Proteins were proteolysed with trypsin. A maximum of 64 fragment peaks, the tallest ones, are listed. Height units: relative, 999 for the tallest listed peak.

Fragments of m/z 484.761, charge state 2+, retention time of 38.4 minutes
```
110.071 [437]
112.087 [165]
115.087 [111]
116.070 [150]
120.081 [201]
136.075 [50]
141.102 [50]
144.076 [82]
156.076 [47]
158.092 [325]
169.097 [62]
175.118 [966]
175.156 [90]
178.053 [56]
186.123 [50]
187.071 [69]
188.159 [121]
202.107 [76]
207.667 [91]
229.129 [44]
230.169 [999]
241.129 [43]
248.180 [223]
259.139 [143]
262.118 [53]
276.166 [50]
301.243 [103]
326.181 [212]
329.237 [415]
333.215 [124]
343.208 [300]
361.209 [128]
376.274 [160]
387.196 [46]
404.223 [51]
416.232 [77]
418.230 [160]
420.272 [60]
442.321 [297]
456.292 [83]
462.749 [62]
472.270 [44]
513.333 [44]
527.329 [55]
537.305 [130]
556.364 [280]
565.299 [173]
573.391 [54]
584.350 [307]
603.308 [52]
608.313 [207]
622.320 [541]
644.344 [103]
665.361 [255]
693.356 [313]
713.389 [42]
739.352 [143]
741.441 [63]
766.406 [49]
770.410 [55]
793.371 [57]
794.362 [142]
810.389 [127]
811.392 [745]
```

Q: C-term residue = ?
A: Arginine [R].

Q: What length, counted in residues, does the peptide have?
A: 7 residues long.

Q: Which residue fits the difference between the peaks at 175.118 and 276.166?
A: gap=101.048; residue=threonine (T); residue mass=101.048

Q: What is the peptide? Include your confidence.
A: (tmt)-MGFGATR
How sure: confident, 99%

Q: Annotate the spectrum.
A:
immonium R-NH3: 112.087
immonium F: 120.081
y1-NH3: 158.092
y1: 175.118
cleaved tag: 230.169
y2-NH3: 259.139
GFG internal: 262.118
y2: 276.166
a1: 333.215
b1: 361.209
y4-NH3: 387.196
y4: 404.223
b2: 418.230
a3: 537.305
b3: 565.299
y6: 608.313
b4: 622.320
a5: 665.361
b5: 693.356
Apparently also in the isolation window: (tmt)-VINQGEGAIPAR (3+), giving y3 343.208, b2 442.321, y4 456.292, y5 527.329, b3 556.364, y6 584.350, y7 713.389, b5 741.441, y8 770.410